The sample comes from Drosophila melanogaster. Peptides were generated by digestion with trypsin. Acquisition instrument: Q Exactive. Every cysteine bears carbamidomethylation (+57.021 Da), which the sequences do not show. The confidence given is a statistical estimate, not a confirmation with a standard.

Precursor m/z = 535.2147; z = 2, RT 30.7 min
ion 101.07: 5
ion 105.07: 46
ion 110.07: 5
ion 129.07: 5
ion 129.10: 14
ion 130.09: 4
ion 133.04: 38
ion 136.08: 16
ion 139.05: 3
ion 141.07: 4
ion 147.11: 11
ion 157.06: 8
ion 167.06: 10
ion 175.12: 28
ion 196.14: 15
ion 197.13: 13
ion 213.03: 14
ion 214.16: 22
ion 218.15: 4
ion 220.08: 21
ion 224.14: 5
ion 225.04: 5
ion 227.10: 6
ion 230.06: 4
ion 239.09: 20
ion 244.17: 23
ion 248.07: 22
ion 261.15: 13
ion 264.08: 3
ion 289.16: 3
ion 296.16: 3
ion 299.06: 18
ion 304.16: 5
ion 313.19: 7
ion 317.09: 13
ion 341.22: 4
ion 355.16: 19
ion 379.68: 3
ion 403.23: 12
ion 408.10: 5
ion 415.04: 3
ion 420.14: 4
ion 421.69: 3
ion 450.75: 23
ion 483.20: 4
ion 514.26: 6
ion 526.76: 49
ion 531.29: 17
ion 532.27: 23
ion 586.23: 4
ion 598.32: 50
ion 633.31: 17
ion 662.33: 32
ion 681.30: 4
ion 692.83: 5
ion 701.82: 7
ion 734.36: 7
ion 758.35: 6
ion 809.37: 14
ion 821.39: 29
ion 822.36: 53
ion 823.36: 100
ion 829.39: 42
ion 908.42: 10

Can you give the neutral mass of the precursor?
1068.415 Da, calculated as (m/z − 1.00728) × 2.

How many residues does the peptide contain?
Residues: 8.

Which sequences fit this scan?
SCCMQVER
Posterior probability: 0.99

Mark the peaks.
imm Q at 101.07 | imm C(cam) at 133.04 | y(1) at 175.12 | a(2) at 220.08 | b(2)-H2O at 230.06 | b(2) at 248.07 | y(2) at 304.16 | y(3) at 403.23 | b(3) at 408.10 | internal CMQ at 420.14 | y(4)-NH3 at 514.26 | y(4) at 531.29 | y(5) at 662.33 | y(6) at 822.36